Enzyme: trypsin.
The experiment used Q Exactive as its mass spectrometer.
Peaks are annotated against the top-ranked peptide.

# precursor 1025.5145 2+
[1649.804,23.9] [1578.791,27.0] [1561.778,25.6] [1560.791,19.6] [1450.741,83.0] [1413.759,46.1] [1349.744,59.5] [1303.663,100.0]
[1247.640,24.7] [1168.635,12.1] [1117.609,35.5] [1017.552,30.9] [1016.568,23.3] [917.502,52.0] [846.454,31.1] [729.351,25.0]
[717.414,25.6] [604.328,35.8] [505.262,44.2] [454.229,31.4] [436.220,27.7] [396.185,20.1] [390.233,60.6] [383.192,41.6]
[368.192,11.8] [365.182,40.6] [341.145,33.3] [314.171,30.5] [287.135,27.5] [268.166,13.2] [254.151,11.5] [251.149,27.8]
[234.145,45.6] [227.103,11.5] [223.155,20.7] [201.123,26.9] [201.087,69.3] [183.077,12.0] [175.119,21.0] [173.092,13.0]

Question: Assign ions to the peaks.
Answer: 234.145 -> y2 | 390.233 -> y4 | 505.262 -> y5 | 604.328 -> y6 | 717.414 -> y7 | 846.454 -> y8 | 917.502 -> y9 | 1016.568 -> y10 | 1117.609 -> y11 | 1303.663 -> y13 | 1450.741 -> y14 | 1578.791 -> y15 | 201.087 -> b2 | 314.171 -> b3 | 1560.791 -> y15-H2O | 1561.778 -> y15-NH3 | 183.077 -> b2-H2O | 383.192 -> b4-H2O | 454.229 -> b5-H2O | 729.351 -> b7-H2O | 173.092 -> a2 | 201.123 -> int LS | 287.135 -> int SAQ

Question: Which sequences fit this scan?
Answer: EALSAQFGETVAELVDGVSK - fairly confident, 90%

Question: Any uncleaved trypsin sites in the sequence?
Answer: None present.